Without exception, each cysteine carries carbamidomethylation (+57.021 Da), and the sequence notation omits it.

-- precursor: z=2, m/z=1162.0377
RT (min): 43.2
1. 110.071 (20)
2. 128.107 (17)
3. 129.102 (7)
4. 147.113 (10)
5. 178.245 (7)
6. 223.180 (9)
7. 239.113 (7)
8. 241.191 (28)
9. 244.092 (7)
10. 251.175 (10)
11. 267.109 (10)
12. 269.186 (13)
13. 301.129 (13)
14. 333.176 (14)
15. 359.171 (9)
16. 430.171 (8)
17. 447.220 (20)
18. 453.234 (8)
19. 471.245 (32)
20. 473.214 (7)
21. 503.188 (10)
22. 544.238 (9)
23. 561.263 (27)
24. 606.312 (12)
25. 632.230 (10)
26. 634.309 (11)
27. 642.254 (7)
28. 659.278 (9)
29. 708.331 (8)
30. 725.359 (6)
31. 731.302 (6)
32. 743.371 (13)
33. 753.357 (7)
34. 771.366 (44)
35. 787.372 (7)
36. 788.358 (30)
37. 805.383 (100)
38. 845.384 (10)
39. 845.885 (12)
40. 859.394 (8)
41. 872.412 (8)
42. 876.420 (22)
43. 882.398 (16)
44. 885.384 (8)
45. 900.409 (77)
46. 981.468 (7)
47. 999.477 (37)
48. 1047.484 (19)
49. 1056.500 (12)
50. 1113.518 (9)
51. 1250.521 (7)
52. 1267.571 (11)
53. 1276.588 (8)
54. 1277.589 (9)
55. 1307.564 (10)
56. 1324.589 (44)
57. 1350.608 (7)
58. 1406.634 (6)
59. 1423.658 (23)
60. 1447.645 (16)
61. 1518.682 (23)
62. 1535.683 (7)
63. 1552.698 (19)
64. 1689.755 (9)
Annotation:
  147.113 y1
  333.176 y3
  447.220 y4
  561.263 y5
  708.331 y6
  805.383 y7
  876.420 y8
  1047.484 y10
  1267.571 y12
  1324.589 y13
  1423.658 y14
  1552.698 y15
  1689.755 y16
  845.384 y16²⁺
  269.186 b2
  471.245 b4
  634.309 b5
  771.366 b6
  900.409 b7
  999.477 b8
  1056.500 b9
  1113.518 b10
  1276.588 b11
  1447.645 b13
  1518.682 b14
  129.102 y1-H2O
  544.238 y5-NH3
  787.372 y7-H2O
  788.358 y7-NH3
  859.394 y8-NH3
  1307.564 y13-NH3
  1406.634 y14-NH3
  1535.683 y15-NH3
  251.175 b2-H2O
  453.234 b4-H2O
  753.357 b6-H2O
  882.398 b7-H2O
  981.468 b8-H2O
  128.107 a1
  241.191 a2
  606.312 a5
  743.371 a6
  872.412 a7
  239.113 internal HE-CO
  267.109 internal HE
  301.129 internal YH
  359.171 internal PFN
  430.171 internal YHE
  473.214 internal PFNN
  503.188 internal SDYH
  659.278 internal PFNNGE
  110.071 immonium H
  845.885 y16²⁺ isotope
  1277.589 b11 isotope
Ranked matches:
- [Acetyl]-LISDYHEVGGYGNAPFNNGEK - probable
Modified residues: acetylation on the N-terminus; Calculated mass: 2322.0553 Da; Mass error: +2.4 ppm; Bond coverage: 16 of 20; From protein: Hemin-binding protein (CUB97_05925, A0A2M8M9F8); Protein's organism: Prevotella intermedia; Stretches of unproven order: L1-I2, S3-D4, G12-N13, G19-E20

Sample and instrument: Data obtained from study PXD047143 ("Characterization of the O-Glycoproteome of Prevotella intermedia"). Sample from Prevotella intermedia ATCC 25611 = DSM 20706. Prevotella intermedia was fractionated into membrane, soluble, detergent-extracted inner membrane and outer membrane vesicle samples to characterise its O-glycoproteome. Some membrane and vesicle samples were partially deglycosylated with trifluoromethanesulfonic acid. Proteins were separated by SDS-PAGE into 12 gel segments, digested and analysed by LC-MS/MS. Cleaved with trypsin. Instrument: Orbitrap Fusion Lumos.